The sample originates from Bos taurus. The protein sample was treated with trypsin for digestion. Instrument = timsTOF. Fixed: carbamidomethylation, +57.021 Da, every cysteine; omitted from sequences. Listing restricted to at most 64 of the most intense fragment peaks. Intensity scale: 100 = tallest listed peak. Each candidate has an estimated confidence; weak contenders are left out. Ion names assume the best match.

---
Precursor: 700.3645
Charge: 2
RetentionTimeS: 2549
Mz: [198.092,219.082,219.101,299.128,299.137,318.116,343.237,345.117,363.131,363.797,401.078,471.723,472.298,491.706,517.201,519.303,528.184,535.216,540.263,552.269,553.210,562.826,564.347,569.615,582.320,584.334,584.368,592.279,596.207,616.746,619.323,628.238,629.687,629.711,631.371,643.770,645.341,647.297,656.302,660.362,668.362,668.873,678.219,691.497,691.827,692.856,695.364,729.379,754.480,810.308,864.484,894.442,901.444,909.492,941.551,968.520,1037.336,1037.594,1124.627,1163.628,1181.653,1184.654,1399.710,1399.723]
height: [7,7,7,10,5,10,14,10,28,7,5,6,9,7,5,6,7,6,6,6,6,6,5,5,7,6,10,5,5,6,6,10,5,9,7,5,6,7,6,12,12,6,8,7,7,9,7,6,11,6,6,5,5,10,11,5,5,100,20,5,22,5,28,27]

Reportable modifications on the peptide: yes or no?
Reportable modification: yes; oxidation on M1.

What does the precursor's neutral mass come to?
1398.714 Da, from (m/z − 1.00728) × 2.

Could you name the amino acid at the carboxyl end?
Lysine, symbol K.

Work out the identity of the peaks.
343.237: y3 | 584.368: y5 | 754.480: y7 | 1037.594: y10 | 519.303: y10++ | 1124.627: y11 | 562.826: y11++ | 1181.653: y12 | 219.082: b2 | 363.131: b4 | 517.201: b6 | 1163.628: y12-H2O | 582.320: y12-H2O++ | 299.137: b4-CH4SO | 345.117: b4-H2O | 628.238: b7-H2O | 668.362: precursor-CH4SO++ | 1399.723: precursor

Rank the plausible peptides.
- M(ox)AGSPGEGLLQPVK	99%

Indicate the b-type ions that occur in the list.
b2, b4 and b6.

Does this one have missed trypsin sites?
Missed cleavages: none.

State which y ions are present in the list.
y3, y5, y7, y10, y11 and y12.

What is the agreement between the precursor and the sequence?
Theoretical m/z = 700.3661, thus error = -2.3 ppm.